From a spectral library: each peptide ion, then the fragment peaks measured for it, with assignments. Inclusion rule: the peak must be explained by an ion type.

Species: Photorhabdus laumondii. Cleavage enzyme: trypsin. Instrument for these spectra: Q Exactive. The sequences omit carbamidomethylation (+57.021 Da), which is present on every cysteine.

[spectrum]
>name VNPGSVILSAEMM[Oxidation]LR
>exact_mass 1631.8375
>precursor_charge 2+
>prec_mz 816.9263
> 127.0865 = 4 internal PG-CO
> 155.0817 = 15 internal PG
> 175.1194 = 15 y1+
> 186.1237 = 6 a2+
> 197.0930 = 9 b2-NH3+
> 212.1036 = 5 internal NP
> 213.1600 = 4 internal VI
> 214.1188 = 33 b2+
> 224.1034 = 16 internal PGS-H2O
> 227.1758 = 4 internal IL
> 242.1137 = 31 internal PGS
> 288.2029 = 6 y2+
> 341.1826 = 55 internal PGSV
> 351.1664 = 6 b4-NH3+
> 437.2142 = 13 b5-H2O+
> 438.1983 = 10 b5-NH3+
> 454.2666 = 42 internal PGSVI
> 502.2817 = 4 y4-CH4SO+
> 536.2821 = 13 b6-H2O+
> 554.2948 = 13 b6+
> 566.2793 = 13 y4+
> 567.3527 = 18 internal PGSVIL
> 631.3241 = 5 y5-CH4SO+
> 650.3564 = 7 b7-NH3+
> 667.3829 = 7 b7+
> 678.3716 = 13 y13-CH4SO++
> 695.3223 = 19 y5+
> 702.3644 = 12 y6-CH4SO+
> 710.3716 = 70 y13++
> 766.3588 = 35 y6+
> 789.3925 = 32 y7-CH4SO+
> 853.3915 = 93 y7+
> 902.4768 = 34 y8-CH4SO+
> 966.4758 = 100 y8+
> 1015.5620 = 41 y9-CH4SO+
> 1079.5597 = 77 y9+
> 1114.6350 = 10 y10-CH4SO+
> 1178.6285 = 19 y10+
> 1201.6636 = 6 y11-CH4SO+
> 1258.6898 = 5 y12-CH4SO+
> 1265.6631 = 16 y11+
> 1322.6914 = 11 y12+
> 1355.7433 = 13 y13-CH4SO+
> 1419.7419 = 23 y13+
Confidence: very likely
Could also be: VNPGSVILSAEM[Oxidation]MLR (long shot)

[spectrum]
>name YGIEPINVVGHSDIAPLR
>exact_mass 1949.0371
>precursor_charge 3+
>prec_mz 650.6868
> 136.0759 = 75 imm Y
> 143.1180 = 13 internal GI-CO
> 157.1339 = 6 internal IA-CO
> 171.1129 = 12 internal GI
> 171.1489 = 5 internal VV-CO
> 175.1190 = 14 y1+
> 183.1494 = 21 internal PI-CO
> 185.1287 = 6 internal IA
> 186.1231 = 7 internal NV-CO
> 193.0972 = 8 a2+
> 199.1442 = 3 internal VV
> 211.1442 = 9 internal PI
> 214.1183 = 8 internal NV
> 215.1394 = 11 internal IE-CO
> 221.0923 = 42 b2+
> 228.1348 = 6 internal IN
> 243.1341 = 15 internal IE
> 300.1545 = 9 internal GIE
> 306.1812 = 4 a3+
> 313.1876 = 4 internal NVV
> 325.1874 = 31 internal PIN
> 334.1763 = 25 b3+
> 368.2302 = 4 y3-NH3+
> 385.2556 = 15 y3+
> 424.2552 = 28 internal PINV
> 435.2243 = 9 a4+
> 454.2290 = 4 internal EPIN
> 454.7532 = 6 y8++
> 456.2945 = 11 y4+
> 463.2187 = 12 b4+
> 483.2605 = 9 y9++
> 523.3231 = 8 internal PINVV
> 532.7966 = 15 y10++
> 569.3776 = 22 y5+
> 582.3340 = 5 y11++
> 630.8431 = 4 y12-NH3++
> 639.3523 = 34 y12++
> 684.4019 = 8 y6+
> 695.8945 = 12 y13++
> 735.4144 = 7 y14-H2O++
> 744.4204 = 100 y14++
> 771.4371 = 26 y7+
> 799.9373 = 29 y15-H2O++
> 808.9420 = 19 y15++
> 885.4894 = 3 y17-NH3++
> 893.9961 = 10 y17++
> 894.4948 = 13 y17++ isotope
> 908.4958 = 20 y8+
> 965.5173 = 74 y9+
> 1064.5857 = 53 y10+
> 1163.6571 = 11 y11+
> 1277.7015 = 14 y12+
Confidence: near certain

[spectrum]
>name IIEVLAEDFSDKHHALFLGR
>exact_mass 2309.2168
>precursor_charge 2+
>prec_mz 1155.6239
> 345.2241 = 26 y3+
> 356.2179 = 100 b3+
> 413.2410 = 10 internal EVLA
> 455.2864 = 82 b4+
> 492.2920 = 45 y4+
> 568.3713 = 25 b5+
> 605.3774 = 32 y5+
> 639.4068 = 20 b6+
> 676.4144 = 49 y6+
> 714.3839 = 19 y12++
> 768.4533 = 12 b7+
> 771.8945 = 11 y13++
> 813.4725 = 74 y7+
> 836.4133 = 14 y14++
> 871.9347 = 28 y15++
> 928.4760 = 31 y16++
> 978.0106 = 33 y17++
> 1042.5352 = 38 y18++
> 1078.6292 = 76 y9+
> 1099.5754 = 15 b10-H2O+
> 1146.6056 = 47 prec-H2O++
> 1147.1030 = 89 prec-NH3++
> 1193.6558 = 21 y10+
> 1280.6863 = 38 y11+
> 1427.7554 = 47 y12+
> 1479.7488 = 29 b13-H2O+
> 1542.7814 = 43 y13+
> 1634.8201 = 15 b14+
> 1635.8124 = 16 b14+ isotope
> 1671.8287 = 43 y14+
> 1705.8507 = 11 b15+
> 1742.8629 = 69 y15+
> 1818.9321 = 12 b16+
> 1855.9476 = 38 y16+
Confidence: very likely

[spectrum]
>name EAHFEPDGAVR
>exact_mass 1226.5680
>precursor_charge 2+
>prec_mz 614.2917
> 102.0561 = 2 a1+
> 110.0718 = 88 imm H
> 158.0937 = 2 y1-NH3+
> 173.0925 = 6 a2+
> 175.1191 = 18 y1+
> 181.1095 = 1 internal AH-CO
> 209.1040 = 10 internal AH
> 228.1348 = 3 internal GAV
> 257.1412 = 9 internal HF-CO
> 257.1635 = 2 y2-NH3+
> 274.1883 = 2 y2+
> 285.1347 = 21 internal HF
> 307.6689 = 3 y6++
> 320.1357 = 39 b3-H2O+
> 338.1462 = 74 b3+
> 356.1751 = 3 internal AHF
> 385.2209 = 1 y4-NH3+
> 396.1671 = 10 internal HFE-H2O
> 402.2462 = 46 y4+
> 414.1765 = 7 internal HFE
> 457.2190 = 8 a4+
> 467.2035 = 11 b4-H2O+
> 485.2151 = 17 b4+
> 505.2456 = 5 y9-H2O++
> 514.2521 = 96 y9++
> 517.2725 = 3 y5+
> 549.7708 = 12 y10++
> 596.2435 = 15 b5-H2O+
> 605.2869 = 54 prec-H2O++
> 725.3564 = 8 y7-H2O+
> 743.3689 = 60 y7+
> 826.3362 = 4 b7+
> 872.4349 = 2 y8-H2O+
> 890.4376 = 100 y8+
> 954.4023 = 3 b9+
> 1027.4990 = 6 y9+
Confidence: near certain

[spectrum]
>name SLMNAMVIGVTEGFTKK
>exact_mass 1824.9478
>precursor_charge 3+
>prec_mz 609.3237
> 129.1026 = 12 y1-H2O+
> 130.0862 = 3 y1-NH3+
> 147.1129 = 6 y1+
> 158.0924 = 3 internal NA-CO
> 173.1288 = 100 a2+
> 185.1650 = 6 internal VI-CO
> 186.0878 = 5 internal NA
> 201.1236 = 28 b2+
> 203.0851 = 5 internal AM
> 203.1208 = 4 internal MV-CO
> 213.1592 = 4 internal VI
> 230.1503 = 3 internal TK
> 231.1167 = 4 internal MV
> 246.0907 = 11 internal MN
> 275.2080 = 2 y2+
> 302.1531 = 5 internal AMV
> 317.1282 = 30 internal MNA
> 376.2569 = 4 y3+
> 405.7235 = 3 y7++
> 416.1951 = 11 internal NAMV
> 448.1678 = 6 internal MNAM
> 483.7668 = 2 y9++
> 517.2449 = 2 b5+
> 540.3077 = 6 y10++
> 580.3464 = 9 y5+
> 589.8461 = 3 y11++
> 655.3684 = 5 y12++
> 690.8871 = 6 y13++
> 709.3941 = 5 y6+
> 747.9060 = 3 y14++
> 748.4049 = 4 y14++ isotope
> 810.4355 = 19 y7+
> 813.4249 = 6 y15++
> 813.9277 = 7 y15++ isotope
> 909.5116 = 5 y8+
> 948.5193 = 2 y9-H2O+
> 966.5269 = 47 y9+
> 1079.6110 = 36 y10+
> 1178.6808 = 15 y11+
> 1309.7258 = 7 y12+
> 1380.7595 = 2 y13+
Confidence: near certain

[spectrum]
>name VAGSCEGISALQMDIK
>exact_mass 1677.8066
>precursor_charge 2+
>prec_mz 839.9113
> 129.1025 = 10 y1-H2O+
> 130.0865 = 8 y1-NH3+
> 133.0431 = 12 imm C(cam)
> 143.1181 = 25 a2+
> 145.0608 = 5 internal GS
> 147.1129 = 22 y1+
> 171.1129 = 32 b2+
> 185.1284 = 4 internal AL
> 216.0981 = 5 internal AGS
> 228.1345 = 18 b3+
> 242.1495 = 4 internal LQ
> 248.0698 = 7 internal SC
> 260.1970 = 29 y2+
> 262.0852 = 3 internal CE-CO
> 272.1599 = 3 internal ISA
> 287.0808 = 12 internal GSC-H2O
> 287.1711 = 5 a4+
> 290.0806 = 13 internal CE
> 297.1556 = 8 b4-H2O+
> 305.0912 = 7 internal GSC
> 315.1655 = 10 b4+
> 347.1023 = 12 internal CEG
> 375.1336 = 6 internal QMD
> 375.2239 = 17 y3+
> 376.1294 = 6 internal AGSC
> 377.1115 = 4 internal SCE
> 400.2200 = 4 internal SALQ
> 434.1346 = 9 internal GSCE
> 457.1859 = 4 b5-H2O+
> 460.1864 = 4 internal CEGI
> 475.1976 = 3 b5+
> 488.2166 = 4 internal LQMD
> 506.2648 = 26 y4+
> 576.2464 = 7 a6+
> 586.2291 = 9 b6-H2O+
> 604.2396 = 7 b6+
> 634.3255 = 21 y5+
> 643.2516 = 4 b7-H2O+
> 661.2618 = 6 b7+
> 682.8302 = 3 y12++
> 746.3498 = 8 y14-NH3++
> 756.3343 = 3 b8-H2O+
> 774.3442 = 5 b8+
> 818.4456 = 24 y7+
> 830.9070 = 3 prec-H2O++
> 831.4060 = 6 prec-NH3++
> 888.4526 = 3 y8-NH3+
> 905.4767 = 100 y8+
> 932.4119 = 3 b10+
> 1018.5617 = 15 y9+
> 1075.5825 = 61 y10+
> 1186.6093 = 5 y11-H2O+
> 1204.6252 = 28 y11+
> 1364.6556 = 14 y12+
> 1451.6877 = 4 y13+
> 1508.7115 = 11 y14+
Confidence: near certain